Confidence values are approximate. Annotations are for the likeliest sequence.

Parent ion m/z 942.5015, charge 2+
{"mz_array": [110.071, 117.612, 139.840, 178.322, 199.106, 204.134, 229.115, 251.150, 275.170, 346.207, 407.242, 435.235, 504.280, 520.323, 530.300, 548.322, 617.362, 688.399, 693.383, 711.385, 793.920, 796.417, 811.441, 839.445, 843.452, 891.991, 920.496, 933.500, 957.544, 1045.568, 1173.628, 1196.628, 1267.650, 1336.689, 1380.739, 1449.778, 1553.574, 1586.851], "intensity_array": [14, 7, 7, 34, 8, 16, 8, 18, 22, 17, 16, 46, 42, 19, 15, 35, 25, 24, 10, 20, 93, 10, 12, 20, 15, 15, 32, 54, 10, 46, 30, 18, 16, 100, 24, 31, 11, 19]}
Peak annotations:
- 110.071: imm H
- 199.106: b2
- 204.134: y2
- 251.150: HL internal
- 275.170: y3
- 346.207: y4
- 407.242: a4
- 435.235: b4
- 504.280: y6
- 520.323: a5
- 530.300: b5-18
- 548.322: b5
- 617.362: y7
- 688.399: y8
- 693.383: b6-18
- 711.385: b6
- 793.920: y16^2
- 796.417: b16-18^2
- 839.445: b7
- 843.452: y17^2
- 891.991: y18^2
- 933.500: parent-18^2
- 1045.568: y12
- 1173.628: y13
- 1196.628: b11
- 1267.650: b12
- 1336.689: y14
- 1380.739: b13
- 1449.778: y15
- 1586.851: y16
Peptide: TPVHLYQGSNVALGTAAGK
How sure: secure, 99%
Lower-ranked matches: n/a
PTMs: none; Chemical formula: C83H134N24O26; Mass error: -0.9 ppm; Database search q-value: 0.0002; Measured neutral mass: 1882.988 Da

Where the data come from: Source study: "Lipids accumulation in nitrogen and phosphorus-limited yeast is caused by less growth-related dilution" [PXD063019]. The study's record names Yarrowia lipolytica and Rhodotorula toruloides. Experimental condition: strain: IFO0880; material: cells; method: label-free data-dependent acquisition, Orbitrap Fusion Lumos. The protease here was trypsin. Fragment ions were generated by HCD.